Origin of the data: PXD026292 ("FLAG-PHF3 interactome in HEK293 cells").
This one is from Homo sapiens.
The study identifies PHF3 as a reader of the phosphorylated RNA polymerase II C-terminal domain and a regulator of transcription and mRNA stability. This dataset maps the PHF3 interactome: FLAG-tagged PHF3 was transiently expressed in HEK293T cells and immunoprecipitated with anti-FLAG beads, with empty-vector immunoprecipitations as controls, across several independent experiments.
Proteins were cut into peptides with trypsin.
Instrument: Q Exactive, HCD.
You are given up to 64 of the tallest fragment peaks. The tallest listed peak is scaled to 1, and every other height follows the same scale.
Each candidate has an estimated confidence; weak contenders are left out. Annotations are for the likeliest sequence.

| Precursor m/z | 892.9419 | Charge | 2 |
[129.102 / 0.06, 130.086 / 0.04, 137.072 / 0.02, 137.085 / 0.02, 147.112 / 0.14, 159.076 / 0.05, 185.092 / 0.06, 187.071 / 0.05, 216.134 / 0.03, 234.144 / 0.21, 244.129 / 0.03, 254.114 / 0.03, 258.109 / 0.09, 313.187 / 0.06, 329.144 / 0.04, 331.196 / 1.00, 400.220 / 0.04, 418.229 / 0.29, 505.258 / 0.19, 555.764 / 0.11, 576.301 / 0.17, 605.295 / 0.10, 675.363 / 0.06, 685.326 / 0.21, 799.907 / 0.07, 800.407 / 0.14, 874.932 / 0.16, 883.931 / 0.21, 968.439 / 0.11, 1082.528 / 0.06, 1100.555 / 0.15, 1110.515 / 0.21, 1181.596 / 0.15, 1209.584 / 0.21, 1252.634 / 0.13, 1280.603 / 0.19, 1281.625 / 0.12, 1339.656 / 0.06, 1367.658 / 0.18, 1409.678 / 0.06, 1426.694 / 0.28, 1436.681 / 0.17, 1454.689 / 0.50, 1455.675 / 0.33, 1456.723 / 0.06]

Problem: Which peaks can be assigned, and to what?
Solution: 147.112 y_1 | 234.144 y_2 | 331.196 y_3 | 418.229 y_4 | 505.258 y_5 | 576.301 y_6 | 675.363 y_7 | 1100.555 y_12 | 1456.723 y_15 | 799.907 y_17++ | 187.071 b_2 | 258.109 b_3 | 329.144 b_4 | 685.326 b_7 | 968.439 b_10 | 1110.515 b_12 | 555.764 b_12++ | 1209.584 b_13 | 605.295 b_13++ | 1280.603 b_14 | 1367.658 b_15 | 1454.689 b_16 | 129.102 y_1-H2O | 130.086 y_1-NH3 | 216.134 y_2-H2O | 313.187 y_3-H2O | 400.220 y_4-H2O | 800.407 y_9-NH3 | 1436.681 b_16-H2O | 159.076 a_2 | 1181.596 a_13 | 1339.656 a_15 | 1426.694 a_16 | 883.931 parent-H2O++ | 185.092 int SP

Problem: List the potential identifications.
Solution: GEAAAERPGEAAVASSPSK (confidence 99%)